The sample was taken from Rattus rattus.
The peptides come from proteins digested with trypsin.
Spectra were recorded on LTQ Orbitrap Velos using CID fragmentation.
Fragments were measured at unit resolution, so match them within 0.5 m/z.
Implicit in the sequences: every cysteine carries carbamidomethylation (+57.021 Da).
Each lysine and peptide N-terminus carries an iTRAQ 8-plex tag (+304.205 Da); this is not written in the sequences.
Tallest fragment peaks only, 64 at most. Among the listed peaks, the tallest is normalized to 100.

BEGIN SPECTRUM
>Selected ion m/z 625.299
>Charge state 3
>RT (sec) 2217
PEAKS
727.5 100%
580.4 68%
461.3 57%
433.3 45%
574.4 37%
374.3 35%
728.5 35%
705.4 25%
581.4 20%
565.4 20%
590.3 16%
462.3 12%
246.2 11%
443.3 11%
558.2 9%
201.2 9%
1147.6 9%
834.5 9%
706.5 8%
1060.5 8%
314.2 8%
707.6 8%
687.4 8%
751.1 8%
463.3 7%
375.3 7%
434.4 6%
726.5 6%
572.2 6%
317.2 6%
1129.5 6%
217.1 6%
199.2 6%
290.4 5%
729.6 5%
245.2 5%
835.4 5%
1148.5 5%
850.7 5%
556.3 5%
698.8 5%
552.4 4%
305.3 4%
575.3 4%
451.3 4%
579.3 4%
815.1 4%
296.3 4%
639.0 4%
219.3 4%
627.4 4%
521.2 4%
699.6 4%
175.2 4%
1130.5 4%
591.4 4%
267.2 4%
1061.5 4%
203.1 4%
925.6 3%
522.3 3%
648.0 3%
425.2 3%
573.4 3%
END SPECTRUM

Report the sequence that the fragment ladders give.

The neutral mass calculated from the precursor m/z 625.299 and charge 3+ is 1872.875 Da.

y ions: C-terminus first, starting mass water plus a proton (19.018):
y1 175.2: +156.2 = R
y2 246.2: +71.0 = A
y3 317.2: +71.0 = A
y4 374.3: +57.1 = G
y5 461.3: +87.0 = S
y6 590.3: +129.0 = E
y7 705.4: +115.1 = D
y8 834.5: +129.1 = E
y 1147.6: +313.1 = an unread stretch
Gap between the last y ion and the whole peptide (MH+): 726.3 = an unread stretch

We read the b series from the N-terminus, starting from a proton (1.007):
b1 433.3: +432.3 = Q with the terminal +304.21
b2 580.4: +147.1 = F
b3 727.5: +147.1 = F
b5 925.6: +198.1 = possibly P + T, or V + V

The complement of y 834.5 lies 114.8 from b 925.6: D

These steps get as far as QFF{198.1}DEDESGAAR, leaving the gaps open.

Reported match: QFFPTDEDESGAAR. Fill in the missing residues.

198.1 Da is PT, whose residues add up to 198.100.
Total: 1872.880 Da calculated, 1872.875 Da from the precursor.

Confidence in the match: 0.99
Fragment annotation:
ion	m/z
y1+	175.2
y2+	246.2
y3+	317.2
y4+	374.3
y4+ M+1	375.3
b1+	433.3
b1+ M+1	434.4
y5-H2O+	443.3
y5+	461.3
y5+ M+1	462.3
a2+	552.4
y11-H2O++	565.4
y11++	574.4
b2+	580.4
b2+ M+1	581.4
y6+	590.3
y6+ M+1	591.4
y12++	648.0
y7+	705.4
y7+ M+1	706.5
b3+	727.5
b3+ M+1	728.5
y8+	834.5
y8+ M+1	835.4
b5+	925.6
y11-H2O+	1129.5
y11+	1147.6
y11+ M+1	1148.5